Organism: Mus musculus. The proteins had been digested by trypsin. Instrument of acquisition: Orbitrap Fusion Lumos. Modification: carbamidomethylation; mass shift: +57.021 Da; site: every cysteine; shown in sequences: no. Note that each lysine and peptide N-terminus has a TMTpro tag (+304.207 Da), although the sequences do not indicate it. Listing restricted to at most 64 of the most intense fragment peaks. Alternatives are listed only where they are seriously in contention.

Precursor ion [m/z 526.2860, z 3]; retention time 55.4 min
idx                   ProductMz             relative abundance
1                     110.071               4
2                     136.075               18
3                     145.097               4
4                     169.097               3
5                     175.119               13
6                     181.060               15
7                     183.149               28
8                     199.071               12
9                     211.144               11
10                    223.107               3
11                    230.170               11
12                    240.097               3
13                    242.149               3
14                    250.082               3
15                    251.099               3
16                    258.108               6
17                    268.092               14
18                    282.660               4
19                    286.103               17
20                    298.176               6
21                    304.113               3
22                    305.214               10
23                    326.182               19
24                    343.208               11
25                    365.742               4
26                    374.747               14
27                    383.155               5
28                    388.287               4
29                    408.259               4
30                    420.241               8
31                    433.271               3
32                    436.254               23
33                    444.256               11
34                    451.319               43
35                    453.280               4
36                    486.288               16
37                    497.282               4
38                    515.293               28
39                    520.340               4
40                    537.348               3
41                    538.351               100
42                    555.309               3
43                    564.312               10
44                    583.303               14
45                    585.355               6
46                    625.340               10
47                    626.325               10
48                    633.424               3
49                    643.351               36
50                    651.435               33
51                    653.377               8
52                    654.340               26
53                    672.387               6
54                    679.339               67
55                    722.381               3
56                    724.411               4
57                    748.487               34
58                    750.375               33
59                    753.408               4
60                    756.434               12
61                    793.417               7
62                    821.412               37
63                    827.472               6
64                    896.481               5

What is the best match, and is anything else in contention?
1) MQDAAIQATPAR: 99%

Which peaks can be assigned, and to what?
y1 = 175.119 | y3 = 343.208 | y4 = 444.256 | y5 = 515.293 | y6 = 643.351 | y7 = 756.434 | y8 = 827.472 | b1 = 436.254 | b2 = 564.312 | b3 = 679.339 | b4 = 750.375 | b5 = 821.412 | y3-NH3 = 326.182 | y5-H2O = 497.282 | y6-H2O = 625.340 | y6-NH3 = 626.325 | a1 = 408.259 | a4 = 722.381 | a5 = 793.417 | internal-DAA = 258.108 | intact tag = 305.214

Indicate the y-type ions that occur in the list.
y1, y3, y4, y5, y6, y7 and y8.

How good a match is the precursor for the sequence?
Theory gives m/z 526.2861; the error is then -0.1 ppm.